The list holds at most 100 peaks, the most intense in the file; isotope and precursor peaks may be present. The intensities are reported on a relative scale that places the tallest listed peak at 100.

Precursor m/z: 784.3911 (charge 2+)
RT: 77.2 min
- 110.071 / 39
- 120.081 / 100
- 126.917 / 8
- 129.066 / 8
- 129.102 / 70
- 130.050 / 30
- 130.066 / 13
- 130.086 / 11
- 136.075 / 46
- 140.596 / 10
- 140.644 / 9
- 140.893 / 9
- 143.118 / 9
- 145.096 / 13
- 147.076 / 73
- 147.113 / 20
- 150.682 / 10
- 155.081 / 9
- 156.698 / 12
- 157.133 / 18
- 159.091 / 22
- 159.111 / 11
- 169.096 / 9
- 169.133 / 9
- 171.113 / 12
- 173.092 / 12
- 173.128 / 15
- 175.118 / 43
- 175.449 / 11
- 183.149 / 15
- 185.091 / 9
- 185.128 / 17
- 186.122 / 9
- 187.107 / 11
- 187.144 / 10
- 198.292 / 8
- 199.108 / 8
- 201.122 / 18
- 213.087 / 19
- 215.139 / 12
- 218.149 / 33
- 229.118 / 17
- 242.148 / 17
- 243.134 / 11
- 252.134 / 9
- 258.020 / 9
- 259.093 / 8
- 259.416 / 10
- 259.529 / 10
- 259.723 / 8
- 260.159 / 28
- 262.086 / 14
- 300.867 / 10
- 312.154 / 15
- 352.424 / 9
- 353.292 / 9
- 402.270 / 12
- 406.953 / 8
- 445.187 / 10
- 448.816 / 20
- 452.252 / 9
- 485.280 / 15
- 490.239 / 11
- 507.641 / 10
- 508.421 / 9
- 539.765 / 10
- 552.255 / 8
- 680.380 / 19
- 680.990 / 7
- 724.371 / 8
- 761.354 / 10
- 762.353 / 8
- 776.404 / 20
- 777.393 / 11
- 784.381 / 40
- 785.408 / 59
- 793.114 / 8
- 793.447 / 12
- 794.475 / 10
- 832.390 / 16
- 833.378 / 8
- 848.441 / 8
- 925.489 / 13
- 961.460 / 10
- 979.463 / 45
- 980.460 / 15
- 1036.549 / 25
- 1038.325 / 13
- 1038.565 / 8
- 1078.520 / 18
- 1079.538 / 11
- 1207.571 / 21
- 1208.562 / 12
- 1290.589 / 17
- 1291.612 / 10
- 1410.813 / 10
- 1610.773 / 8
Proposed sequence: NVREFDAFVETLQ
Estimated confidence: 99%
Chemical formula: C70H106N18O23
Precursor error: -0.1 ppm
Backbone bonds with an ion: 7 of 12
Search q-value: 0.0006
Observed mass: 1566.768 Da
Residues whose order the peaks leave open: N1-D6
Assigned peaks: 120.081 (imm. F), 129.066 (y1-H2O), 130.050 (y1-NH3), 147.076 (y1), 186.122 (a2), 242.148 (y2-H2O), 243.134 (y2-NH3), 260.159 (y2), 490.239 (b8²⁺), 539.765 (b9²⁺), 761.354 (b6), 762.353 (b6 M+1), 832.390 (b7), 961.460 (b8-H2O), 979.463 (b8), 980.460 (b8 M+1), 1078.520 (b9), 1207.571 (b10)

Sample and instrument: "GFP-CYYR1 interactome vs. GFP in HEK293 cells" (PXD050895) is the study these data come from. The biological source of the sample is Homo sapiens. Sample conditions: strain: HEK293; material: cell lysate; extract: GFP-Trap affinity pull-down. Cleavage enzyme: trypsin. Fragmentation by HCD; spectra measured on Q Exactive HF-X.